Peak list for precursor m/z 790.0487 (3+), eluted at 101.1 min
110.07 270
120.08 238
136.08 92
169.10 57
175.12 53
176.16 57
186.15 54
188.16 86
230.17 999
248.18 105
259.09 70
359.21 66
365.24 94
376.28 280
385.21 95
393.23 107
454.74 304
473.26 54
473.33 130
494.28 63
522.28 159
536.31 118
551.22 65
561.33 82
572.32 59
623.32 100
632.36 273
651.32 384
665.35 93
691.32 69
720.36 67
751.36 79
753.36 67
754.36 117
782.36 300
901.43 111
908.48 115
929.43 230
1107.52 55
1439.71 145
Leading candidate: [TMT6plex]-YEEMFPAFTDSREC[Carbamidomethyl]K[TMT6plex], 99%
PTMs: a TMT 6/10/11-plex tag on the N-terminus, carbamidomethylation on C14 and a TMT 6/10/11-plex tag on K15 | Elemental formula: C99[13C]8H160N22[15N]2O32S2 | Precursor error: -1.6 ppm | Backbone bonds with an ion: 9 of 14 | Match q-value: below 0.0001 | Protein: Beta-soluble NSF attachment protein (Napb, P28663) | Species: Mus musculus
Peak assignments: y1 +K[TMT6plex] at 376.28 | y2 +C[Carbamidomethyl] at 536.31 | y3 +E at 665.35 | y5 +SR at 908.48 | y5²⁺ at 454.74 | y10 at 1439.71 | y10²⁺ at 720.36 | b1 +[TMT6plex]-Y at 393.23 | b2 +E at 522.28 | b3 +E at 651.32 | b4 +M at 782.36 | b5 +F at 929.43 | a1 at 365.24 | a2 at 494.28 | a3 at 623.32 | a4 at 754.36 | a5 at 901.43 | internal PA at 169.10 | internal EE at 259.09 | imm. F at 120.08 | imm. Y at 136.08 | intact tag at 230.17

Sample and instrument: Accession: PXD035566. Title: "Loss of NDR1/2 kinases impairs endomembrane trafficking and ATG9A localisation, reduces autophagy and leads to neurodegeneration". This sample is of Mus musculus origin. Experimental condition: strain: C57BL/6J background; material: hippocampus; time: postnatal day 20; extract: total proteome (phospho-enrichment flow-through), high-pH reversed-phase fraction; tmt mix: 5 control and 5 Ndr1/2 double knockout hippocampi; fraction: high-pH fraction 4. The protein sample was treated with trypsin for digestion. Recorded with HCD fragmentation (instrument: Orbitrap Eclipse).